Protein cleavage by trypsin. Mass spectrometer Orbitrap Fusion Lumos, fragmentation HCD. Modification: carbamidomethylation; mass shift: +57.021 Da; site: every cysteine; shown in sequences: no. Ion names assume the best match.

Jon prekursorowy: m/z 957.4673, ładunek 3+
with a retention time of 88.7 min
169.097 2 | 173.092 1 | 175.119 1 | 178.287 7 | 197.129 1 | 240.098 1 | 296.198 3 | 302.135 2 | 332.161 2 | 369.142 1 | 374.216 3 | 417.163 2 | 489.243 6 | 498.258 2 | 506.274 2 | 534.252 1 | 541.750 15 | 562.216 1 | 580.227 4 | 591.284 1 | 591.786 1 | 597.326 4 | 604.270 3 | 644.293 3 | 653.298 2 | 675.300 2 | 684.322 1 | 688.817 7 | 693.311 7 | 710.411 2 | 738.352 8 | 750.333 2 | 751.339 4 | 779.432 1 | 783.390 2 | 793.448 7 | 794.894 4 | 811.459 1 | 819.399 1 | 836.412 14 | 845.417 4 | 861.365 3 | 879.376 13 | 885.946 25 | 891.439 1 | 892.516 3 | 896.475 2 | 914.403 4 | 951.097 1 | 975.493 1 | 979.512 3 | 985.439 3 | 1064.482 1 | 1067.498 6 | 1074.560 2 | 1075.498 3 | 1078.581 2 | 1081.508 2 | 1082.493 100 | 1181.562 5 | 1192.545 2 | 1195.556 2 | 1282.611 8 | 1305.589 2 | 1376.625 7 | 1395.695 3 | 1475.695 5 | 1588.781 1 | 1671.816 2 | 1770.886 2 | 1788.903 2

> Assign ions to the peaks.
175.12 (y1+) | 374.22 (y3+) | 489.24 (y4+) | 604.27 (y5+) | 751.34 (y6+) | 914.40 (y7+) | 985.44 (y8+) | 1082.49 (y9+) | 541.75 (y9++) | 1181.56 (y10+) | 591.28 (y10++) | 1282.61 (y11+) | 1395.70 (y12+) | 173.09 (b2+) | 302.14 (b3+) | 417.16 (b4+) | 580.23 (b5+) | 693.31 (b6+) | 750.33 (b7+) | 879.38 (b8+) | 1075.50 (b10+) | 1305.59 (b12+) | 1376.63 (b13+) | 1475.70 (b14+) | 1588.78 (b15+) | 1788.90 (b17+) | 1064.48 (y9-H2O+) | 562.22 (b5-H2O+) | 675.30 (b6-H2O+) | 861.37 (b8-H2O+) | 1671.82 (b16-H2O+) | 1770.89 (b17-H2O+) | 169.10 (int(PA)) | 197.13 (int(PV)) | 332.16 (int(PAY)) | 498.26 (int(PVTEA)) | 597.33 (int(PVTEAV)) | 591.79 (y10++ isotope)

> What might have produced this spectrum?
TAEDYLGEPVTEAVITVPAYFN[+0.9840]DAQR - 99%